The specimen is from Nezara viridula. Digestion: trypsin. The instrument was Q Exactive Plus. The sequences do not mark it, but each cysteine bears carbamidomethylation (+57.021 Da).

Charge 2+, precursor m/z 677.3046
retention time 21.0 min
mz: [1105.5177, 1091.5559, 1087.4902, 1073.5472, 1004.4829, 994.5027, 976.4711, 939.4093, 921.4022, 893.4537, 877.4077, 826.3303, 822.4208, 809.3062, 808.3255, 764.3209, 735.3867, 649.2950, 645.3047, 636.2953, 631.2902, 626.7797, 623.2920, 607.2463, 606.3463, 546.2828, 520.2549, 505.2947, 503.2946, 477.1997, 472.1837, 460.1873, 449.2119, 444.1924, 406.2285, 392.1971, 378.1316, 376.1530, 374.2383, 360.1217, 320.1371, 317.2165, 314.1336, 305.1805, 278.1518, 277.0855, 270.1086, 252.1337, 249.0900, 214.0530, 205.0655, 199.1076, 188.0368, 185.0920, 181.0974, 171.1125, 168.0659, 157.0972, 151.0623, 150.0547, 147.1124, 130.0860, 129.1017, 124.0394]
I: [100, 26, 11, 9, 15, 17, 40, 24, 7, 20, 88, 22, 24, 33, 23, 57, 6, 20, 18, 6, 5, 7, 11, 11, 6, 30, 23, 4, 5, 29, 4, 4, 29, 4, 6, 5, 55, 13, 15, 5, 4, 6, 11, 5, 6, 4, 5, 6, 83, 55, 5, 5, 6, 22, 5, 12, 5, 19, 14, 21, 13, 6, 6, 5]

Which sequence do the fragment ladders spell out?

The neutral mass is 1352.595 Da for the 2+ precursor at m/z 677.3046.

y ladder (C-terminus first), start = water + proton (19.018):
y1 147.1124: +128.0946 = K
y2 278.1518: +131.0394 = M
y3 392.1971: +114.0453 = N
y4 449.2119: +57.0148 = G
y5 520.2549: +71.0430 = A
y6 649.2950: +129.0401 = E
y7 764.3209: +115.0259 = D
y8 877.4077: +113.0868 = L/I
y9 976.4711: +99.0634 = V
y10 1105.5177: +129.0466 = E
Delta (MH+ - last y): 248.08 = a gap (could be M(+15.99) + T, in either order)

b series from the N-terminal end, starting value H+ (1.007):
b2 249.0900: +248.0827 = a gap (could be M(+15.99) + T, in either order)
b3 378.1316: +129.0416 = E
b4 477.1997: +99.0681 = V

From these steps alone: [248.0827]EVLDEAGNMK. Any L could be I.

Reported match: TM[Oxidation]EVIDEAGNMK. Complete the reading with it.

248.0827 = TM[Oxidation] (calculated 248.083)
Its calculated mass is 1352.595 Da, and the precursor gives 1352.595.

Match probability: 0.99
Ions assigned: 129.1017 = y1-H2O, 130.0860 = y1-NH3, 147.1124 = y1, 185.0920 = b2-CH4SO, 249.0900 = b2, 277.0855 = int. M[Oxidation]E, 278.1518 = y2, 314.1336 = b3-CH4SO, 360.1217 = b3-H2O, 376.1530 = int. M[Oxidation]EV, 378.1316 = b3, 392.1971 = y3, 449.2119 = y4, 477.1997 = b4, 520.2549 = y5, 626.7797 = y11(2+), 631.2902 = y6-H2O, 645.3047 = precursor-CH4SO(2+), 649.2950 = y6, 764.3209 = y7, 877.4077 = y8, 976.4711 = y9, 1105.5177 = y10